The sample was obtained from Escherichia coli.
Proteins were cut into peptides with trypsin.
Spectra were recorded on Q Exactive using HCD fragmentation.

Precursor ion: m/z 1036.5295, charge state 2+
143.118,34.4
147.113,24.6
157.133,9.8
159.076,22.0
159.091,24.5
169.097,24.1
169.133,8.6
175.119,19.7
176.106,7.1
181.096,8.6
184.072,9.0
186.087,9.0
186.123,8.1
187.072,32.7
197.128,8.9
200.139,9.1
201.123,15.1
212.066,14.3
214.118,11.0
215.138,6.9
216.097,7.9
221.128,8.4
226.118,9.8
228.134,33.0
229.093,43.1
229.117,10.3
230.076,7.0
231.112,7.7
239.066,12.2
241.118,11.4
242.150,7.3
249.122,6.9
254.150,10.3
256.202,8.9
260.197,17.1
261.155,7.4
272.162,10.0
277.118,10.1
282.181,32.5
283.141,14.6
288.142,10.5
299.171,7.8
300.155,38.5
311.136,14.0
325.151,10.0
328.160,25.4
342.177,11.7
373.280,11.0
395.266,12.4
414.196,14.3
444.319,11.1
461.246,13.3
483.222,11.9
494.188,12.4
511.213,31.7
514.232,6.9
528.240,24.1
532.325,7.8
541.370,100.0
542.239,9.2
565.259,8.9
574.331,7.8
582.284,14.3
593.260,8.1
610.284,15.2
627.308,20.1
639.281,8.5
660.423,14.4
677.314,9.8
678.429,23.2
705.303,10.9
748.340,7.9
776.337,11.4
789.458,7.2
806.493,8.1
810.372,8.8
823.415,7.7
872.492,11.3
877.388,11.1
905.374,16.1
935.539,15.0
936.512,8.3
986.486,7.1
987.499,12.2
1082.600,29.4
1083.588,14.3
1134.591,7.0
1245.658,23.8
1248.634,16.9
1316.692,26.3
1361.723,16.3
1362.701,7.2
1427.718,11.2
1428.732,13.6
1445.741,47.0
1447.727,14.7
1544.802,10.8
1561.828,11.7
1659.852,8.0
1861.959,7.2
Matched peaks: y(1) 147.113 | y(2) 260.197 | y(3) 373.280 | y(4) 444.319 | y(5) 541.370 | y(6) 678.429 | y(7) 806.493 | y(8) 935.539 | y(9) 1082.600 | y(10) 1245.658 | y(11) 1316.692 | y(12) 1445.741 | y(13) 1544.802 | b(2) 187.072 | b(3) 300.155 | b(4) 414.196 | b(5) 528.240 | b(6) 627.308 | y(7)-NH3 789.458 | y(12)-H2O 1427.718 | b(5)-NH3 511.213 | b(6)-NH3 610.284 | b(8)-NH3 810.372 | a(2) 159.076 | a(3) 272.162 | PAL internal 282.181 | AIN internal 299.171 | NNV internal 328.160 | INN internal 342.177 | PALL internal 395.266 | FEQH internal 542.239 | y(12)-H2O 13C 1428.732
Candidates, best first:
#1 DAINNVEAYFEQHPALLK [0.99]
Molecular formula: C94H142N24O29 | Monoisotopic mass: 2071.0375 Da | Precursor error: +3.4 ppm | Protein match: Low-affinity inorganic phosphate transporter PitA (pitA, P0AFJ9) | Protein's organism: Escherichia coli | Order not shown by the fragments: D1-A2